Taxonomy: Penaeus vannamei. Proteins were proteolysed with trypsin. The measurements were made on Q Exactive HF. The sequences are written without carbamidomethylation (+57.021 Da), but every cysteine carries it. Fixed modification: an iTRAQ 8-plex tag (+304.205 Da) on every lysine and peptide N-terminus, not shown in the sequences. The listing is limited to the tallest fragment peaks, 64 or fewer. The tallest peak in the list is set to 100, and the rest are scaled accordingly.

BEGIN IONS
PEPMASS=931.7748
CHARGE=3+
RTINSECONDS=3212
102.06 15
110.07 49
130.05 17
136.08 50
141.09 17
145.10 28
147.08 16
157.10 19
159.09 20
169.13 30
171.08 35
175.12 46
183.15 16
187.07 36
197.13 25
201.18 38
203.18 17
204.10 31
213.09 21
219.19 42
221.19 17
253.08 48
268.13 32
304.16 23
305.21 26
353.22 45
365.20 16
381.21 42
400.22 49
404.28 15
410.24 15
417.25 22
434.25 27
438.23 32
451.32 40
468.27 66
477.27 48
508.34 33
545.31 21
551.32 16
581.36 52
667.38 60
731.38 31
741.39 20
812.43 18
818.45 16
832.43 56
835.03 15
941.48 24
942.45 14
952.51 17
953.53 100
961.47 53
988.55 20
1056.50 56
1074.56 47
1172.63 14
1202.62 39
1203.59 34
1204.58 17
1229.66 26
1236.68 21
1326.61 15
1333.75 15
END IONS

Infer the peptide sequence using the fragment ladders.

With m/z 931.7748 and charge 3+, the precursor has a neutral mass of 2792.303 Da.

Here is the y series, read from the C-terminus and starting from water plus a proton (19.018):
y1 175.12: +156.10 = R
y2 304.16: +129.04 = E
y3 417.25: +113.09 = L/I
y4 545.31: +128.06 = Q
y5 731.38: +186.07 = W
y6 832.43: +101.05 = T
y7 961.47: +129.04 = E
y8 1074.56: +113.09 = L/I
y? 1202.62: +128.06 = a gap that could be Q, or A + G
Going from the last y ion to the whole peptide (MH+): 1590.69 = a stretch of undetermined residues

b series read N-terminus first; origin at a proton (1.007):
b1 468.27: +467.26 = Y with the terminal +304.21
b2 581.36: +113.09 = L/I
b3 741.39: +160.03 = C(+57.02)
b4 812.43: +71.04 = A
b5 941.48: +129.05 = E
b6 1056.50: +115.02 = D

The complement of y 1202.62 lies 535.20 from b 1056.50: a stretch of undetermined residues

So far the sequence reads YLCAED{535.20}{128.06}LETWQLER, with masses in place of the unread parts. Mass does not tell L from I, so L stands for either.

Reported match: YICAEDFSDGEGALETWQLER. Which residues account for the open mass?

- FSDGE: calculated 535.191, observed 535.20
- GA: calculated 128.059, observed 128.06
The whole peptide comes to 2792.291 Da, against 2792.303 measured.

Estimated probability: 99%
Annotated peaks:
175.12	y(1)
304.16	y(2)
417.25	y(3)
545.31	y(4)
731.38	y(5)
832.43	y(6)
961.47	y(7)
1074.56	y(8)
1202.62	y(10)
468.27	b(1)
581.36	b(2)
741.39	b(3)
812.43	b(4)
941.48	b(5)
1056.50	b(6)
400.22	y(3)-NH3
102.06	imm(E)
136.08	imm(Y)
159.09	imm(W)